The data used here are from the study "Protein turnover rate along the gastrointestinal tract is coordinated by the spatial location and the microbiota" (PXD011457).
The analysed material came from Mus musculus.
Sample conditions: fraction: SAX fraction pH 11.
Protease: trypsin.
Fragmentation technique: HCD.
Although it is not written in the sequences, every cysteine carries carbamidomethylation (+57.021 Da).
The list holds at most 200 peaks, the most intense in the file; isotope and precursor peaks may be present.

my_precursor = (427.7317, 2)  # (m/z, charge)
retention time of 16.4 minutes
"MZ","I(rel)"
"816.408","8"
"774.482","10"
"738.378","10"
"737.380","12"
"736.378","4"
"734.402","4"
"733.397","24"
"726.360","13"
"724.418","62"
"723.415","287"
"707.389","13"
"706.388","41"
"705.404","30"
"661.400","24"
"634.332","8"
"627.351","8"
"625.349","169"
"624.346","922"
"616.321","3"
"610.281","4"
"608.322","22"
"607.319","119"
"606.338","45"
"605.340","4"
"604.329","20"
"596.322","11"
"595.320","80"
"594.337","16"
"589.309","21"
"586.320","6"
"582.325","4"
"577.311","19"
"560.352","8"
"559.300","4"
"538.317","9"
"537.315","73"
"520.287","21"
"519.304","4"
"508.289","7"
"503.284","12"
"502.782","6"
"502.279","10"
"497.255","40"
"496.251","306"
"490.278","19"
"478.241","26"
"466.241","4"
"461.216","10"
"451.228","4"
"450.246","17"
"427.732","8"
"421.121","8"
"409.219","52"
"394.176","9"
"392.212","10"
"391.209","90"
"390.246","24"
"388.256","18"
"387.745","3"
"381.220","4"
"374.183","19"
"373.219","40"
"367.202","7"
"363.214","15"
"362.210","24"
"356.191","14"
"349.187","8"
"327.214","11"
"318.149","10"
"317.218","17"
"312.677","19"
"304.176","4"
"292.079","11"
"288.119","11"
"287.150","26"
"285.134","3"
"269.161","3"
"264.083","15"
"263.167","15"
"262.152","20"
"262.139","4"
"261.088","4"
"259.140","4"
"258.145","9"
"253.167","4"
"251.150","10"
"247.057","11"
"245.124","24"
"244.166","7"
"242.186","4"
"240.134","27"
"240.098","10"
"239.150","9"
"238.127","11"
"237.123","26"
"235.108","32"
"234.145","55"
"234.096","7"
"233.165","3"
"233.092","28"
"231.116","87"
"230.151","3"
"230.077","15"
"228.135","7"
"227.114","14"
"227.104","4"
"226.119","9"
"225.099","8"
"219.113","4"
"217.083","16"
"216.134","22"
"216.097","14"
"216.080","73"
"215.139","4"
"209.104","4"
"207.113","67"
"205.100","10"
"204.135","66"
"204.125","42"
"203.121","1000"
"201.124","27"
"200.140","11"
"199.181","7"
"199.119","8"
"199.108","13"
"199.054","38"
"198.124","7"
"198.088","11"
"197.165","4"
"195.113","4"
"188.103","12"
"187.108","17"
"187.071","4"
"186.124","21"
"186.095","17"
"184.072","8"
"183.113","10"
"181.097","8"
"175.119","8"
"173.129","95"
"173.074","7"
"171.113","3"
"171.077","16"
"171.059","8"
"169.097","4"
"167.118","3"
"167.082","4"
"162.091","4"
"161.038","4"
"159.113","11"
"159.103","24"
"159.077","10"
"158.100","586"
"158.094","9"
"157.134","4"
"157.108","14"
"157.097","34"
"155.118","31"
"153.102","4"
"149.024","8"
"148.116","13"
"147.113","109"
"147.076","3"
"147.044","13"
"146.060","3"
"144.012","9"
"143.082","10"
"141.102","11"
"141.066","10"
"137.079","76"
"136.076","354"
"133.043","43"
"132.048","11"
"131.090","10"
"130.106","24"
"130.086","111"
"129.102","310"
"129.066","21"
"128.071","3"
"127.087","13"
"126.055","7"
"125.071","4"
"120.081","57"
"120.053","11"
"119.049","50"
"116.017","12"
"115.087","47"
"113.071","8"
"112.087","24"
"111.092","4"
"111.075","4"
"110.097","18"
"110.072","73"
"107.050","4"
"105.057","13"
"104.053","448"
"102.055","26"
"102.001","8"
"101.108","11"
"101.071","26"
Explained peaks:
- y1, 147.113
- y2, 234.145
- y3, 390.246
- y4, 537.315
- y4 2+, 269.161
- y5, 624.346
- y5 2+, 312.677
- y6, 723.415
- y6 2+, 362.210
- b2, 231.116
- b3, 318.149
- y1-H2O, 129.102
- y1-NH3, 130.086
- y2-H2O, 216.134
- y3-NH3, 373.219
- y4-H2O, 519.304
- y4-NH3, 520.287
- y5-H2O, 606.338
- y5-NH3, 607.319
- y6-H2O, 705.404
- y6-NH3, 706.388
- a2, 203.121
- p 2+, 427.732
- int(VS-CO), 159.113
- int(VS-H2O), 169.097
- int(VS), 187.108
- int(SF-CO), 207.113
- int(SF), 235.108
- int(FR), 304.176
- int(SFR), 391.209
- int(SFRS), 478.241
- int(VSFR), 490.278
- imm. K, 101.108
- imm. M, 104.053
- imm. R-NH3, 112.087
- imm. F, 120.081
- imm. M iso1, 105.057
- y1-H2O iso1, 130.106
- y1-NH3 iso1, 131.090
- y1 iso1, 148.116
- a2 iso1, 204.125
- int(SFR) iso1, 392.212
- y4 iso1, 538.317
- y5-NH3 iso1, 608.322
- y5 iso1, 625.349
- y6-NH3 iso1, 707.389
- y6 iso1, 724.418
Best match: MVSFRSK
How sure: 0.99
Could also be: none
Error: +1.0 ppm
Bonds covered: 6 of 6
Source protein: Ubiquitin carboxyl-terminal hydrolase 14 (Usp14, Q9JMA1)
Protein positions: 367-373
Neutral mass: 853.449 Da